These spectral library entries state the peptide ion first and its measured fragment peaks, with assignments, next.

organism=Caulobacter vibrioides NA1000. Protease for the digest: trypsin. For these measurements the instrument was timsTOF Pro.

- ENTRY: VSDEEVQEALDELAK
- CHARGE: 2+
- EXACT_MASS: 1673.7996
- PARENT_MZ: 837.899
 mass/charge            I        label
     245.077            4
     261.126            5
     280.090            4
     284.120            7
     302.131           10
     314.095           14
     316.203            4
     331.234            5           y3
     332.107           17 internal-SDE
     333.180            5
     335.148            4
     358.160           19 internal-EEV
     374.120           33 internal-DEE
     376.125            4
     380.141            4
     385.169            5
     397.132            4
     403.189           17
     406.110            4
     413.169            4        b4-18
     427.177            4
     432.179            8
     443.148            9
     455.184            4
     460.278           13           y4
     461.150           18 internal-SDEE
     469.186            5
     471.135            5
     491.181           27
     511.206            5
     514.214            5
     515.200            8
     524.202            5
     532.227            6           a5
     533.231            6
     540.217            4
     540.235            6
     542.206           20        b5-18
     560.221           87           b5
     575.289            5
     575.309           39           y5
     583.271            6
     592.296            5
     598.800            4
     606.303            4
     614.264            4
     617.864            4
     631.262            6
     631.298            6           a6
     634.332            5
     641.278           14        b6-18
     653.795            4
     659.290           52           b6
     671.252           15
     679.805            5
     688.388           34           y6
     689.272           17
     689.293            4
     719.897            4
     725.389            5
     729.823            5
     730.336            4
     732.296            5
     742.297            6
     742.361            5
     759.425           50           y7
     759.465            4
     773.490            4
     779.885            4
     784.385            4
     786.344            5
     786.364            4
     788.336           10
     800.315            6
     821.308            4
     825.382            4
     834.360            6
     834.375            5
     841.407            4
     842.403           14
     861.351           17
     870.451            4        y8-18
     888.469           38           y8
     889.388            7
     917.383            7
     918.381           20
     927.514            7
     928.411            4
     988.414           10
     998.532            4
     999.506            4        y9-17
    1016.542            7
    1017.509          100
    1049.057            4
    1086.533            7
    1098.580            8
    1116.581           58
    1117.619            8
    1656.788           26
    1675.800           73
Probability: 90%

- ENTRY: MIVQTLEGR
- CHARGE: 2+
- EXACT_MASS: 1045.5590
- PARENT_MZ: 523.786
 mass/charge            I        label
     212.098            2
     217.136           20           a2
     228.131            2
     229.115            3
     232.140            4           y2
     244.101            3
     245.129            6           b2
     280.110            5
     296.100            2
     303.178            5
     303.186            2
     308.162            2
     326.188            5        b3-18
     327.120            3
     328.172            3
     328.192            3
     344.160            2        y3-17
     344.200            4           b3
     354.168            2
     361.182            8           y3
     361.230            2
     366.189            3
     377.192            3
     392.720            3      y7-18^2
     402.226            4
     407.030            2
     411.204            3
     425.180            2
     434.735            3
     437.149            3
     442.149            3
     443.249            2
     457.238            6        y4-17
     457.258            3
     461.211            2
     464.250            3
     466.190            2
     466.727            3
     467.716            2
     471.212            2
     473.725            3
     474.264            9           y4
     491.249            4
     501.707            3
     506.767            3
     510.056            3
     515.728            5
     515.773            2
     526.215            3
     528.273            2
     528.291            2
     531.288            2
     532.288            2
     537.335            2
     555.258            4
     555.314            3
     557.303            2        y5-18
     559.342            2
     560.249            2
     569.311            3
     573.278            3
     574.370            2
     575.315          100           y5
     578.328            2
     584.774            3
     595.975            2
     616.798            3
     624.380            2
     627.804            3
     635.281            3
     635.328            4
     637.307            2
     663.329            2
     667.360            3
     668.368            3        b6-18
     669.358            2        b6-17
     678.324            3
     685.350           17
     686.377            3
     688.355            3
     689.859            4
     703.338            2
     703.374           83           y6
     705.351            2
     744.372            2
     767.407           11
     784.421           15        y7-18
     797.429            2        b7-18
     799.403            3
     801.444            5
     802.440           87           y7
     817.413            4
     820.421            2
     822.432            2
     846.374            2
     892.949            3
     902.508            2
     915.531            7           y8
     935.455            2
     996.457            2
Probability: 99%

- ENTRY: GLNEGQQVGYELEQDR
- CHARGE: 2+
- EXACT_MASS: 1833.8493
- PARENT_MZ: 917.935
 mass/charge            I        label
     212.135            5
     285.156            5           b3
     341.217            5
     415.202            4
     418.202            9           y3
     447.008            4
     495.219            5
     496.260            3
     531.280            5
     547.258            4
     548.259            4
     555.293            8
     587.673            4
     594.252            4
     597.201            5
     599.285            5           b6
     603.312            4
     612.758            5
     617.632            6
     625.758            6
     626.301            6
     638.286            3
     651.101            9
     660.325            9           y5
     666.125            6
     679.273            6
     682.310            4
     683.824            6
     688.636            7
     710.300           16        b7-17
     712.684            5
     727.343            5           b7
     739.394            5
     749.843            6
     751.704            4
     752.325            6
     754.655            7
     759.221            4
     772.183            8
     781.390            5
     789.372           14           y6
     792.366            5
     808.389           11        b8-18
     809.355           13
     811.389            6
     817.711            5
     821.379            4
     822.323            4
     824.668            5
     826.406            4           b8
     832.874            7        y14^2
     832.956           10
     835.596            6
     857.602            4
     868.730            5
     877.687            7
     879.194            7
     879.283            3
     885.865            4
     885.955           20
     901.540            6
     904.051            5
     905.909            6
     906.686            7
     908.757            6
     910.849            4
     913.336            4
     915.826            5
     922.880            4
     923.323            5
     923.459           11
     923.500            7
     926.467            4
     928.300            5
     940.552            4
     945.892            7
     946.491            4
     947.476            6
     952.439            9           y7
     975.489            5
     985.252            5
    1008.305            5
    1009.442           13
    1009.467           30           y8
    1041.516            4
    1085.513            4
    1108.530           10           y9
    1200.590           25
    1200.642            4
    1201.610            9
    1236.590            5          y10
    1238.579            4
    1267.645            4
    1270.607            4       b12-18
    1319.938            5
    1384.726            4
    1665.888           38
    1771.906           24
    1816.842           31
    1834.858          100    precursor
Probability: 99%